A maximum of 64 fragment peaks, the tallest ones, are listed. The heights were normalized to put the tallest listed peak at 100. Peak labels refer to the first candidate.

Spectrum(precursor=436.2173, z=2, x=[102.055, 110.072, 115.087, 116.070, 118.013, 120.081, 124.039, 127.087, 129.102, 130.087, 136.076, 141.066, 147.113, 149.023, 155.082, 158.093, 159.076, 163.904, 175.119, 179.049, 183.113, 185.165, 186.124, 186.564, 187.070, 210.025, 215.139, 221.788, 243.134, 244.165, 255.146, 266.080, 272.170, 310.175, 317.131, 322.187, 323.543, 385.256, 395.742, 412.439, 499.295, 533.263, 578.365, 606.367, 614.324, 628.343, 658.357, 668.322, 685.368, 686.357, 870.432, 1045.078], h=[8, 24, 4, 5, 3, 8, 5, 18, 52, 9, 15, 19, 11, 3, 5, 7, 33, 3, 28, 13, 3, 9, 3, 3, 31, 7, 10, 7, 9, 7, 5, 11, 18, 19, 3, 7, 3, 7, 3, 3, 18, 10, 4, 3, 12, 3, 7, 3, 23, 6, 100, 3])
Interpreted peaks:
175.119: y1 +R
272.170: y2 +P
385.256: y3 +L
499.295: y4 +N
614.324: y5 +D
685.368: y6 +A
187.070: b2 +GE
158.093: y1-NH3
255.146: y2-NH3
159.076: a2
102.055: imm(E)
Best hit: GEADNLPR
Assignment confidence: near certain, 99%
Monoisotopic mass: 870.4195 Da
Intensity explained: 30%
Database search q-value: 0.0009
Precursor neutral mass: 870.420 Da
Order not shown by the fragments: G1-E2

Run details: Enzyme used for proteolysis: trypsin. Acquisition was done on Orbitrap Fusion. Note that fragments of known charge are reported as if singly charged.